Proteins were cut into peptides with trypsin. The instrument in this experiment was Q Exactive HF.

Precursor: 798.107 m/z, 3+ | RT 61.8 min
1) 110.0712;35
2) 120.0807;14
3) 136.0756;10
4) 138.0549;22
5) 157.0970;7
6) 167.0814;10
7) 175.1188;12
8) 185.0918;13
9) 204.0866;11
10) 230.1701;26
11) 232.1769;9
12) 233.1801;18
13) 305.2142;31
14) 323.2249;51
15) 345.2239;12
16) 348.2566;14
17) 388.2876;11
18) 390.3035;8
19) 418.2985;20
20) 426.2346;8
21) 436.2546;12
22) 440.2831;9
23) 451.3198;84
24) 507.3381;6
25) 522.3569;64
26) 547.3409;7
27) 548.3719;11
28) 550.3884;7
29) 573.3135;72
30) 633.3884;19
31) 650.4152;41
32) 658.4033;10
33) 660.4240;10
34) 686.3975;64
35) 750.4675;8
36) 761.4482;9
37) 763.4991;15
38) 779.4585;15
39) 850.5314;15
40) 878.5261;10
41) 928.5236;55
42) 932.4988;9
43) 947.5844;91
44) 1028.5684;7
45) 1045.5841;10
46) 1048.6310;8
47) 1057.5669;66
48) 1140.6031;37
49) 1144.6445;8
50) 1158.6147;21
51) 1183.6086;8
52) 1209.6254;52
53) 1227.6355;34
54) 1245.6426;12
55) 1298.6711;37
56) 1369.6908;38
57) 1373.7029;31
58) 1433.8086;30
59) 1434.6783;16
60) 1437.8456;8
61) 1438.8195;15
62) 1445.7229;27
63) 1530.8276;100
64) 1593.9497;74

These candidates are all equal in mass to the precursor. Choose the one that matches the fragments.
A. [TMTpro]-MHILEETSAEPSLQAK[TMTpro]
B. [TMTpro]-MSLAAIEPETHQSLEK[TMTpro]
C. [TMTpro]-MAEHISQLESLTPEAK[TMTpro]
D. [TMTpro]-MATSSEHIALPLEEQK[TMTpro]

Best fit: A

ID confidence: almost certain
Peak assignments: 110.0712 (imm. H); 157.0970 (internal PS-CO); 167.0814 (internal PS-H2O); 185.0918 (internal PS); 305.2142 (whole tag); 426.2346 (internal PSLQ); 436.2546 (b1); 451.3198 (y1); 522.3569 (y2); 573.3135 (b2); 633.3884 (y3-NH3); 650.4152 (y3); 658.4033 (a3); 686.3975 (b3); 763.4991 (y4); 850.5314 (y5); 928.5236 (b5); 947.5844 (y6); 1057.5669 (b6); 1140.6031 (b7-H2O); 1158.6147 (b7); 1227.6355 (b8-H2O); 1245.6426 (b8); 1298.6711 (b9-H2O); 1445.7229 (b10)